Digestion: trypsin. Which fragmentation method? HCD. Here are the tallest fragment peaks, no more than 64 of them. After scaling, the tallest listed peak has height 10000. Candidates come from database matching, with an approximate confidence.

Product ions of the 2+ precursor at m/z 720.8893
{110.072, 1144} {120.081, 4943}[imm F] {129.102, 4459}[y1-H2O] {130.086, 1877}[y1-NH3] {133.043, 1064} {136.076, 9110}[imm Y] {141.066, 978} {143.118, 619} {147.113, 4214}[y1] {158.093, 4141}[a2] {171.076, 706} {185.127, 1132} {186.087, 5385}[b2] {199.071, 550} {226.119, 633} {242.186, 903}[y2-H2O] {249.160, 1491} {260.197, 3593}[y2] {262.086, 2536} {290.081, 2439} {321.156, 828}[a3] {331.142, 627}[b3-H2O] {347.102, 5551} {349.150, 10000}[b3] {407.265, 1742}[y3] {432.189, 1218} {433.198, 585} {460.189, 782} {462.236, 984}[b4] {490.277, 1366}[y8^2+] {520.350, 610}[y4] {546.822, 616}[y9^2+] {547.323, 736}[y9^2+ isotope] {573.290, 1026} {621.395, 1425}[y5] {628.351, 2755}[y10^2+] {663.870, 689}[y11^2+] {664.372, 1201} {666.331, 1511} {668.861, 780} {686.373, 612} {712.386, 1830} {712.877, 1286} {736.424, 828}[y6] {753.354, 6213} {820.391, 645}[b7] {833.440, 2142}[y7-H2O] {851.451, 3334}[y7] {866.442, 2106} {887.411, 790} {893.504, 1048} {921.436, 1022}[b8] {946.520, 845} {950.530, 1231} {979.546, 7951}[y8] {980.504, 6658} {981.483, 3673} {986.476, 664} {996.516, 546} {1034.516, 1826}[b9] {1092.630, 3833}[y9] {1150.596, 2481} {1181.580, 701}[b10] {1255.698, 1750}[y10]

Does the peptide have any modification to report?
Negative.

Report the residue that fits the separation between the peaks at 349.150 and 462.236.
They sit 113.086 apart, and that matches leucine or isoleucine (L/I) (residue mass 113.084).

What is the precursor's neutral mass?
Neutral mass: 1439.764 Da; formula: (m/z − 1.00728) × 2.

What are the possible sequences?
NAYIKDDTLFLK (high, 99%)

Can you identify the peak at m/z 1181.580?
m/z 1181.580 is labelled b10, which refers to the first 10 residues (NAYIKDDTLF), charge 1+.

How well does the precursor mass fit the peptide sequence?
The computed m/z is 720.8903; the error is therefore -1.4 ppm.